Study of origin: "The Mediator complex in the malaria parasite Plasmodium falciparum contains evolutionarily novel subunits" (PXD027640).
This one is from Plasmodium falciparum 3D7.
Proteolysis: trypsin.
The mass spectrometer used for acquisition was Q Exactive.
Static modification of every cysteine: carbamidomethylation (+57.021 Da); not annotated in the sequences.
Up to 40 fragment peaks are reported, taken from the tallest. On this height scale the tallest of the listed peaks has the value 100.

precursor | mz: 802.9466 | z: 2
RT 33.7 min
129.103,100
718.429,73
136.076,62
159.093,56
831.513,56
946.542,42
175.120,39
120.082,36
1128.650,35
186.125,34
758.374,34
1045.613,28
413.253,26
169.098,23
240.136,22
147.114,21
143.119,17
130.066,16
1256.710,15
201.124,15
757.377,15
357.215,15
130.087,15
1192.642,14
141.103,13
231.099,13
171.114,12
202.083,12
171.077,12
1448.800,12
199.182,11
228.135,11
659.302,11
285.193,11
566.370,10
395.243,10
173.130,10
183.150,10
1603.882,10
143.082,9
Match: VGKQM(+15.99)VDIPSFLVR, 0.99
Modified residues: oxidation on M5
Formula: C72H121N19O20S
Mass error: +1.9 ppm
Explained intensity: 54%
Source protein: 40S ribosomal protein S9, putative (PF3D7_0520000, Q8I3R0)
Residues: 136-149
Taxon: Plasmodium falciparum
Neutral mass: 1603.879 Da
Order taken from the database: V1-G2, P9-V13
Peak labels:
120.082	F immonium
129.103	a2
175.120	y1
186.125	internal GK
285.193	b3
395.243	b4-H2O
413.253	b4
718.429	y6
831.513	y7
946.542	y8
1045.613	y9
1128.650	y10-CH4SO
1192.642	y10
1256.710	y11-CH4SO
1448.800	y12